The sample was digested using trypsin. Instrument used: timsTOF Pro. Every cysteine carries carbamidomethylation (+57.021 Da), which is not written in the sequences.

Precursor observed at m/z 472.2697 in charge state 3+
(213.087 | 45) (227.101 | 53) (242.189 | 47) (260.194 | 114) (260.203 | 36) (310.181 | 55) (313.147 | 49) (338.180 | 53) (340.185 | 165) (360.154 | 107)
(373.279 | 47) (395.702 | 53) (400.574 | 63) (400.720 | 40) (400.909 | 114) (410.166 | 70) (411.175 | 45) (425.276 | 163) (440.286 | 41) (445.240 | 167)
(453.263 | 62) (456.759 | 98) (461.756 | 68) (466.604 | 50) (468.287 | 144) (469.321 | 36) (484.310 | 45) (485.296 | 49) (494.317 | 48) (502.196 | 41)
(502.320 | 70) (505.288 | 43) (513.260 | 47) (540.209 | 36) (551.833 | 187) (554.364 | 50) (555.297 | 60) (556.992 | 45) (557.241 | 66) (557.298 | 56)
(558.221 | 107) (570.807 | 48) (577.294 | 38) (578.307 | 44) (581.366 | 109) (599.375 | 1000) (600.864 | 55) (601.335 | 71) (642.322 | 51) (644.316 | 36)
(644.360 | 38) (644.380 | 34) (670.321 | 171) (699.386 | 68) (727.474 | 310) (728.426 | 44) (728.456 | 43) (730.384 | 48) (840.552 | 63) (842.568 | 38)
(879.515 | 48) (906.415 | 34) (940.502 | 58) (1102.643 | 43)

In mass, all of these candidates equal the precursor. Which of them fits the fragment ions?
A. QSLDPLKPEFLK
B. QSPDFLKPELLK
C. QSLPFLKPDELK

B fits best. Matched b and y ions per candidate: 2 for A, 11 for B and 2 for C.

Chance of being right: 99%
Peak assignments: 260.194 -> y2 | 373.279 -> y3 | 502.320 -> y4 | 599.375 -> y5 | 727.474 -> y6 | 840.552 -> y7 | 494.317 -> y8^2 | 1102.643 -> y9 | 551.833 -> y9^2 | 313.147 -> b3 | 578.307 -> b10^2 | 484.310 -> y4-18 | 485.296 -> y4-17 | 581.366 -> y5-18 | 410.166 -> b4-18 | 557.241 -> b5-18 | 558.221 -> b5-17 | 670.321 -> b6-18 | 513.260 -> b9-17^2 | 213.087 -> internal PD | 227.101 -> internal PE | 340.185 -> internal PEL | 360.154 -> internal PDF | 601.335 -> internal PDFLK